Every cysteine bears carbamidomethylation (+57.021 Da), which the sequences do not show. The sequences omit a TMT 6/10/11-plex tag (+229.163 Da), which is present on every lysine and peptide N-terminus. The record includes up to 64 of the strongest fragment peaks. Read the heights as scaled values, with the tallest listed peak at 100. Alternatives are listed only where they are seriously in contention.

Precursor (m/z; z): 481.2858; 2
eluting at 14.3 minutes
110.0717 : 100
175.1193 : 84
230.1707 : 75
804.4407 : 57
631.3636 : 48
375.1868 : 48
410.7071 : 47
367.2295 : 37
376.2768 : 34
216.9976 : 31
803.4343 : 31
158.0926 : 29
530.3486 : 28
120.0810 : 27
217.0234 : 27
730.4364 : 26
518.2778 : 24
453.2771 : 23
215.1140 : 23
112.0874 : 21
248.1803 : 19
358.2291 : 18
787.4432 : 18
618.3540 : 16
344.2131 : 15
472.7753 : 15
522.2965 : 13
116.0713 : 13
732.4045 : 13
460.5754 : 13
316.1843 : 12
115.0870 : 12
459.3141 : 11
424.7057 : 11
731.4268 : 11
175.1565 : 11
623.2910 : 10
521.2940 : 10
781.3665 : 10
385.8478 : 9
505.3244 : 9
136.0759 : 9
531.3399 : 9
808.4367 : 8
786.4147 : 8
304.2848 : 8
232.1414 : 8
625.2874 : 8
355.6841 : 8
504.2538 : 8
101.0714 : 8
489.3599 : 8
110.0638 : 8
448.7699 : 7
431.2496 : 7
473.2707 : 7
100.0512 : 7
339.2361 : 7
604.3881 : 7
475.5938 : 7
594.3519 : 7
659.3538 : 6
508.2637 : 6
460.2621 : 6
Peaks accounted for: y1 +R at 175.1193 | y2 +G at 232.1414 | y6 at 618.3540 | b1 +N at 344.2131 | b2 +S at 431.2496 | b3 +S at 518.2778 | b4 +L at 631.3636 | b5 +V at 730.4364 | b6 +G at 787.4432 | y1-NH3 at 158.0926 | y2-NH3 at 215.1140 | p-NH3^2 at 472.7753 | immonium R-NH3 at 112.0874 | tag ion at 230.1707
Best candidate: NSSLVGR
Reliability: 0.95
Mods: only the fixed ones
Precursor error: +1.6 ppm
Backbone bonds with an ion: 6 of 6
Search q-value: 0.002
Stretches of unproven order: none

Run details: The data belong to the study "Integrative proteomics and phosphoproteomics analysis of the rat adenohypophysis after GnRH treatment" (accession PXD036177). organism=Rattus norvegicus. Conditions of this sample: material: adenohypophysis; multiplexed conditions: negative control and GnRH (gonadorelin) treated. Cleaved with trypsin. Which instrument and fragmentation? Q Exactive HF and HCD.